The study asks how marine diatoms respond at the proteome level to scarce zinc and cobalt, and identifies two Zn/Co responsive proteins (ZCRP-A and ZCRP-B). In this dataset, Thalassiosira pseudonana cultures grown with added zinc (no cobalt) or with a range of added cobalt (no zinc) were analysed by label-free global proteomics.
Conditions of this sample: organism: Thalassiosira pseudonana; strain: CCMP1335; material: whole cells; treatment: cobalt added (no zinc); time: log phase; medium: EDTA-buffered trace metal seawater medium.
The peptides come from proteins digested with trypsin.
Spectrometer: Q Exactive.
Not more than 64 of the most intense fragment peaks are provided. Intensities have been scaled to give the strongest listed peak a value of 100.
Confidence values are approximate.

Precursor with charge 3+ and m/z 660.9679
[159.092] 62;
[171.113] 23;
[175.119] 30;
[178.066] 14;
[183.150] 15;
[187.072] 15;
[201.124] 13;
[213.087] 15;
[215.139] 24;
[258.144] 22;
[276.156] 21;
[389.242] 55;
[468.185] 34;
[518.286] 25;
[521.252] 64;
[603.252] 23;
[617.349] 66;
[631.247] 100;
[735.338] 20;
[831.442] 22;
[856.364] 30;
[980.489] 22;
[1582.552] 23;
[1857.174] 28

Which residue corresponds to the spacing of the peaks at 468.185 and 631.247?
The difference is 163.062, which corresponds to tyrosine (Y), residue mass 163.063.

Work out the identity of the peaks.
y2 276.156
y3 389.242
y4 518.286
y5 617.349
y7 831.442
b4 468.185
b5 631.247
b8 856.364
y2-H2O 258.144
a5 603.252

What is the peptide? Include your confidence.
TDHNYPAGFM(+15.99)DVVELEK 0.90

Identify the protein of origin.
40S ribosomal protein S4 (RS4, B8BVV7, Thalassiosira pseudonana), residues 78 to 94.

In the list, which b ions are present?
b4, b5 and b8.

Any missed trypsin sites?
The peptide contains none.